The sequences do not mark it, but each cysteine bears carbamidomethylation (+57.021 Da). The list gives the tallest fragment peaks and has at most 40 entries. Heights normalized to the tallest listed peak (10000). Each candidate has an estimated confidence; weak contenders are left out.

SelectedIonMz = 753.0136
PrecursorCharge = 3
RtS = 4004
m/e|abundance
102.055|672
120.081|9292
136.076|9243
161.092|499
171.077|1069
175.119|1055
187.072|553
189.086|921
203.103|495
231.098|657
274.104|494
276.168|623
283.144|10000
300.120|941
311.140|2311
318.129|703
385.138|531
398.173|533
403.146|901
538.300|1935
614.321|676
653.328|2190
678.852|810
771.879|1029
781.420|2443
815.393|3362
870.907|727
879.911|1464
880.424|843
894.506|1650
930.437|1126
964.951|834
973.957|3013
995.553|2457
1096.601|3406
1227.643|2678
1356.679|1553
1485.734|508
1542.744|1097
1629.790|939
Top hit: FYSTESGEEMTTLKDYVTR, 99%
Mods: none
Calculated monoisotopic mass: 2256.0256 Da
Precursor error: -2.9 ppm
Explained intensity: 98%
Order not fixed by the main ion series: F1-Y2, Y16-V17
Annotation: 102.055 -> imm(E) | 120.081 -> imm(F) | 136.076 -> imm(Y) | 161.092 -> internal ST-CO | 171.077 -> internal ST-H2O | 175.119 -> y1 | 187.072 -> internal GE | 189.086 -> internal ST | 203.103 -> internal TT | 231.098 -> internal TE | 274.104 -> internal ESG | 276.168 -> y2 | 283.144 -> a2 | 300.120 -> internal STE-H2O | 311.140 -> b2 | 318.129 -> internal STE | 398.173 -> b3 | 403.146 -> internal ESGE | 538.300 -> y4 | 614.321 -> y10++ | 653.328 -> y5 | 678.852 -> y11++ | 771.879 -> y13++ | 781.420 -> y6 | 815.393 -> y14++ | 870.907 -> y15-H2O++ | 879.911 -> y15++ | 894.506 -> y7 | 930.437 -> y16++ | 964.951 -> y17-H2O++ | 973.957 -> y17++ | 995.553 -> y8 | 1096.601 -> y9 | 1227.643 -> y10 | 1356.679 -> y11 | 1485.734 -> y12 | 1542.744 -> y13 | 1629.790 -> y14

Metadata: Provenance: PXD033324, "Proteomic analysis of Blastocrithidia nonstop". Sample details: organism: Blastocrithidia nonstop; strain: p57; material: cells; extract: tryptic peptides (FASP). Digestion protease: trypsin. MS2 spectra: HCD, acquired on LTQ Orbitrap Elite.